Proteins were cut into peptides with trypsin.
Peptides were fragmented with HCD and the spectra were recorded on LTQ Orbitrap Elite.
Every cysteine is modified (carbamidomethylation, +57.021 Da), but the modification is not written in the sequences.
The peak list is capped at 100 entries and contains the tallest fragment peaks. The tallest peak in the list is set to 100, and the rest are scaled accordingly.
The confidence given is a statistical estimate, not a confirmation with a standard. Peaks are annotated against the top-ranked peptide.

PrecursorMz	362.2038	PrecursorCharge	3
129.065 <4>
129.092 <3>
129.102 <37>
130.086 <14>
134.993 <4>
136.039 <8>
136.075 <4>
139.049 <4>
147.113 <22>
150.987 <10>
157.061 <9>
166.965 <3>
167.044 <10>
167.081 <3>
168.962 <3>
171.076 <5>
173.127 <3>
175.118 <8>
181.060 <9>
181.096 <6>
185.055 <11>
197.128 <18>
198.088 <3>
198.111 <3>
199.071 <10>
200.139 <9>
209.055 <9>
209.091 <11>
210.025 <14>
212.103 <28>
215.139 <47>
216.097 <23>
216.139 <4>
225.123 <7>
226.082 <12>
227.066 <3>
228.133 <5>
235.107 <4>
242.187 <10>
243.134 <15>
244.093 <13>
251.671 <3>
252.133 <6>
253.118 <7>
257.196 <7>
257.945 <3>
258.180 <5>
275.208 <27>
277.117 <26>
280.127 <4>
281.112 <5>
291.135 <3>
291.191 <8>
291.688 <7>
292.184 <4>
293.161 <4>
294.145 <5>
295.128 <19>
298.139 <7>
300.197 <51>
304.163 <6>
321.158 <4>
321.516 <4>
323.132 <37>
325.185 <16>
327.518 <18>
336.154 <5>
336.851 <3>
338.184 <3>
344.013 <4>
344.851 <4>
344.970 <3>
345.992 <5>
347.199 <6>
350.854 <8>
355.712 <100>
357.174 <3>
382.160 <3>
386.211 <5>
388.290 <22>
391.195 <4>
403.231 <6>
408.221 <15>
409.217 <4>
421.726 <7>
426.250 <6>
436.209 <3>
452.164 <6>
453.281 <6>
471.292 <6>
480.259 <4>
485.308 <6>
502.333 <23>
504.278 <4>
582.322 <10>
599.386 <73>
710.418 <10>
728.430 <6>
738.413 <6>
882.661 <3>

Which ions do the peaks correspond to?
147.11	y1 +K
275.21	y2 +K
388.29	y3 +I
502.33	y4 +N
251.67	y4 2+
599.39	y5 +P
300.20	y5 2+
728.43	y6 +E
244.09	b2 +NE
357.17	b3 +I
129.10	y1-H2O
130.09	y1-NH3
257.20	y2-H2O
258.18	y2-NH3
485.31	y4-NH3
710.42	y6-H2O
355.71	y6-H2O 2+
226.08	b2-H2O
227.07	b2-NH3
216.10	a2
325.19	internal PNI
453.28	internal PNIK

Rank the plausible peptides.
1. NEIEPNIKK | 99%

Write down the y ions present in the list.
y1, y2, y3, y4, y5 and y6.